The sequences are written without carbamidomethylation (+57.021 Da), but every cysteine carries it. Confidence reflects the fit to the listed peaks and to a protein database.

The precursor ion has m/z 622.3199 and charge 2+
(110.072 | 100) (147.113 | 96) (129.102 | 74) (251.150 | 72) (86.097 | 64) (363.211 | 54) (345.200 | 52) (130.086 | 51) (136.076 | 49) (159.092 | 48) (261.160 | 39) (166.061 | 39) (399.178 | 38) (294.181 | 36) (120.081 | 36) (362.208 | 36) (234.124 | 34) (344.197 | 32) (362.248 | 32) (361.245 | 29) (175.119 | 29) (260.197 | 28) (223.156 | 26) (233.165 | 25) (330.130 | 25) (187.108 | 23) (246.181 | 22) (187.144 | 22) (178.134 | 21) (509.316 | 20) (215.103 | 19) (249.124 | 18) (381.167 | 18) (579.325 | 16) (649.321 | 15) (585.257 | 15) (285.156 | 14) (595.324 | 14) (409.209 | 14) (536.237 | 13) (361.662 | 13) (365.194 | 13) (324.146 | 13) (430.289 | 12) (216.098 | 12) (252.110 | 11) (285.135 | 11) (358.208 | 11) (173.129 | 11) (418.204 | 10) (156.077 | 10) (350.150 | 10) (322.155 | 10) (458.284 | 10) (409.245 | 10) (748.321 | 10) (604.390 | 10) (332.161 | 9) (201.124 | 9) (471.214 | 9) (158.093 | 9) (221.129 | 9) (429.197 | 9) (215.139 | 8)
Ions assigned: 147.113 (y1 +K); 246.181 (y2 +V); 409.245 (y3 +Y); 595.324 (y4 +W); 251.150 (b2 +LH); 365.194 (b3 +N); 649.321 (b5 +FH); 418.204 (b6^2 +W); 129.102 (y1-H2O); 130.086 (y1-NH3); 223.156 (a2); 399.178 (internal-HNF); 471.214 (internal-FHW); 536.237 (internal-HNFH); 585.257 (internal-NFHW); 86.097 (L/I immonium); 110.072 (H immonium); 120.081 (F immonium); 136.076 (Y immonium); 159.092 (W immonium)
Call: LHNFHWYVK
Probability correct: 99%
Modifications: none
Formula: C62H82N16O12
Error: -3.7 ppm
Intensity explained: 47%
Bond coverage: 6 of 8
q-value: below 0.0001
Neutral mass: 1242.625 Da

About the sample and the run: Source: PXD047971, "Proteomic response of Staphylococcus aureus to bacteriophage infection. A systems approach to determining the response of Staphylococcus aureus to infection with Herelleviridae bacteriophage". organism=Staphylococcus aureus. The sample: strain: SA191REV (sequence type 239); material: cells; medium: LB. Proteins were cut into peptides with trypsin. For these measurements the instrument was Q Exactive HF.